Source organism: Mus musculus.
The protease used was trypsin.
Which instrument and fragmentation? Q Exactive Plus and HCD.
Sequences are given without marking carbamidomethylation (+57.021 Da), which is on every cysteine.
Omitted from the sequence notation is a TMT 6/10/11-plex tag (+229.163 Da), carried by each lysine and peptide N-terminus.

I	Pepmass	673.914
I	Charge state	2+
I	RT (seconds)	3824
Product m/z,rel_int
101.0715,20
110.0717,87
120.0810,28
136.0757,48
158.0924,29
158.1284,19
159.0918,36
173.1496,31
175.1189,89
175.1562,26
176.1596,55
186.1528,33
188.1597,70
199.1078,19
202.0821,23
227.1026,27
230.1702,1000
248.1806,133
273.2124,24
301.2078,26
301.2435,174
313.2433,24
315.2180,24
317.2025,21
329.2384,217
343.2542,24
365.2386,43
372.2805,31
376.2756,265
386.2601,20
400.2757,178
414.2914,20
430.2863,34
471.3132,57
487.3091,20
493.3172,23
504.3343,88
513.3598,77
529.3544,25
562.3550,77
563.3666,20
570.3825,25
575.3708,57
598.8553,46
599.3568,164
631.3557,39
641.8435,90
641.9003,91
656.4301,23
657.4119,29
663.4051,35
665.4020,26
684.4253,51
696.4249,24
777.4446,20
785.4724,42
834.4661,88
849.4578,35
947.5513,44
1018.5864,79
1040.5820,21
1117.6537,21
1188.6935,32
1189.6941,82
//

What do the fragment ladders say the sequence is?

The precursor ion (m/z 673.914, charge 2+) has a neutral mass of 1345.813 Da.

The y ions, taken from the C-terminus, build up from water plus a proton (19.018):
y1 376.2756: +357.2578 = K(+229.16)
y2 562.3550: +186.0794 = W
y3 663.4051: +101.0501 = T
y4 777.4446: +114.0395 = N
y5 834.4661: +57.0215 = G
y6 947.5513: +113.0852 = L/I
y7 1018.5864: +71.0351 = A
Step from the last y ion to MH+: 328.23 = V with the terminal +229.16

b ladder, starting at 1.007 for a proton, read from the N-terminus:
b1 329.2384: +328.2311 = V with the terminal +229.16
b2 400.2757: +71.0373 = A
b3 513.3598: +113.0841 = L/I
b4 570.3825: +57.0227 = G
b5 684.4253: +114.0428 = N
b6 785.4724: +101.0471 = T
(MH+ - H2O) less the final b ion: 543.34 = possibly K(+229.16) + W

The peptide matched here is VALGNTWK; its mass is calculated as 1345.812 Da. Caveat: nothing in these steps tells L from I.

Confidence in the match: high
Annotation:
159.0918 → W immonium
230.1702 → whole tag
301.2435 → a1
329.2384 → b1
372.2805 → a2
376.2756 → y1
400.2757 → b2
513.3598 → b3
562.3550 → y2
570.3825 → b4
656.4301 → a5
663.4051 → y3
665.4020 → precursor-NH3 2+
684.4253 → b5
777.4446 → y4
785.4724 → b6
834.4661 → y5
947.5513 → y6
1018.5864 → y7